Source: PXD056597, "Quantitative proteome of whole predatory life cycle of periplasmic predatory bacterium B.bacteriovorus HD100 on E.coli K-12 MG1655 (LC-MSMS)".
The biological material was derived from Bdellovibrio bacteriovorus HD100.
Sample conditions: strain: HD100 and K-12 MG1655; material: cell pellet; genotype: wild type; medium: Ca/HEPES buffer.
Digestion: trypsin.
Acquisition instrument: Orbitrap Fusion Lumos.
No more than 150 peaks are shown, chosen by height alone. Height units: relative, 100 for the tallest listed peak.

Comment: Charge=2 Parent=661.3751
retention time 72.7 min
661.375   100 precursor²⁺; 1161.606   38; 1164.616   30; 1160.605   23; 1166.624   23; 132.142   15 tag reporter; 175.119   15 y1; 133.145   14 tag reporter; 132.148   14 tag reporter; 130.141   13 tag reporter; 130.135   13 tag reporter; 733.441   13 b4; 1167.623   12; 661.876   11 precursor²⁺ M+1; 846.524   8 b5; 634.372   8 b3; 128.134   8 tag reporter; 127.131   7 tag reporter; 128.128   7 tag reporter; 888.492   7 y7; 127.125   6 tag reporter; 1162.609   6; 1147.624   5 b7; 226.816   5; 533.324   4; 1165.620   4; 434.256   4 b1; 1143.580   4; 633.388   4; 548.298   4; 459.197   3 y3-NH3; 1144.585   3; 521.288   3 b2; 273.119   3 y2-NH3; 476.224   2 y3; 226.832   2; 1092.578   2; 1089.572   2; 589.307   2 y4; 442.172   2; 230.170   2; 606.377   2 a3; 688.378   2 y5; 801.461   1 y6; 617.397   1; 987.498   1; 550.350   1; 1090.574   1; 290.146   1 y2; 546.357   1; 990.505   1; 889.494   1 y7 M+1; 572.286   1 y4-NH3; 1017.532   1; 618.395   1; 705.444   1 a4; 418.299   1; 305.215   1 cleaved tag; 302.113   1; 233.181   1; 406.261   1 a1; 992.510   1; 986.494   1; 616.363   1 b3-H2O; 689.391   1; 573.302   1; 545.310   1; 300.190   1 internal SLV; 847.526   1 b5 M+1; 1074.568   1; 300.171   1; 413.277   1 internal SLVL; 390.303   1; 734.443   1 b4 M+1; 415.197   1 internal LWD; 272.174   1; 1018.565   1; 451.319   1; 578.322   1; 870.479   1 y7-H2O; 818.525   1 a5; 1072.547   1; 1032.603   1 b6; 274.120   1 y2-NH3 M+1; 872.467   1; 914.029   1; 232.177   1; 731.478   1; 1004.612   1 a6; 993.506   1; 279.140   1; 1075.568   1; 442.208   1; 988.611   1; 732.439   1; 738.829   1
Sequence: (tmtpro)-ESLVLWDR
Conf.: firm
Mods: a TMTpro tag on the N-terminus; Calculated mass: 1320.7362 Da; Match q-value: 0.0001; Organism: Bdellovibrio bacteriovorus; Precursor neutral mass: 1320.736 Da; Residues the ladder does not order: none